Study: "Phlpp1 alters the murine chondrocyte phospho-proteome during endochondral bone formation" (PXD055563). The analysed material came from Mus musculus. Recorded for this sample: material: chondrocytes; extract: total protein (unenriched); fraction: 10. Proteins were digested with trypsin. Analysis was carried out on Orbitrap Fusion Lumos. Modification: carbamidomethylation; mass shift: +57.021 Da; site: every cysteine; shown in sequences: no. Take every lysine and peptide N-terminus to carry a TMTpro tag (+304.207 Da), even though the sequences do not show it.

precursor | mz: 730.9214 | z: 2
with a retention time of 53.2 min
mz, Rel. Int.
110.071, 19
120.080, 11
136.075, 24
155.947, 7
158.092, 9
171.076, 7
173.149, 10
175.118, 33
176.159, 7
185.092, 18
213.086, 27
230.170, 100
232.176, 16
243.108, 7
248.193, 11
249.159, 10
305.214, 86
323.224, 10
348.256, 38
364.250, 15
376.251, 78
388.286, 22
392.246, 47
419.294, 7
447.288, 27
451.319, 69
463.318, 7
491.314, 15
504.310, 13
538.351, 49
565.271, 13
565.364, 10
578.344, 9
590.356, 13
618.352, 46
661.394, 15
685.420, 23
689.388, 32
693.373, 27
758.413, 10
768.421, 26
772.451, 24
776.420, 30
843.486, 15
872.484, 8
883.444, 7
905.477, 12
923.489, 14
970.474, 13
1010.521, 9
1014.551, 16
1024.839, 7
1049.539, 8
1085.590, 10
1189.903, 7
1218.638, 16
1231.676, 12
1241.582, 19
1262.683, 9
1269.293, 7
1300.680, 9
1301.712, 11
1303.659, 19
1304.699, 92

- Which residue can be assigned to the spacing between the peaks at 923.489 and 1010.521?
  The observed gap, 87.032, agrees with the residue mass of serine (S), 87.032.

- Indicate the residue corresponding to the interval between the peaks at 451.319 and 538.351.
  A difference of 87.032 is observed; it matches serine (S), residue mass 87.032.

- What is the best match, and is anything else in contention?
  AAGNASFSK
P(correct): 0.99

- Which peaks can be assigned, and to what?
  120.080 F immonium | 243.108 internal-AGN | 305.214 intact tag | 348.256 a1 | 376.251 b1 | 419.294 a2 | 447.288 b2 | 451.319 y1 | 504.310 b3 | 538.351 y2 | 590.356 a4 | 618.352 b4 | 661.394 a5 | 685.420 y3 | 689.388 b5 | 758.413 b6-H2O | 772.451 y4 | 776.420 b6 | 843.486 y5 | 905.477 b7-H2O | 923.489 b7 | 1010.521 b8 | 1014.551 y7 | 1085.590 y8

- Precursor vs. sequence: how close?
  m/z (calc) = 730.9213; error = +0.2 ppm.

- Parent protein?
  Histone deacetylase complex subunit SAP30 (Sap30, O88574), residues 79 to 87.

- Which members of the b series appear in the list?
  b1, b2, b3, b4, b5, b6, b7 and b8.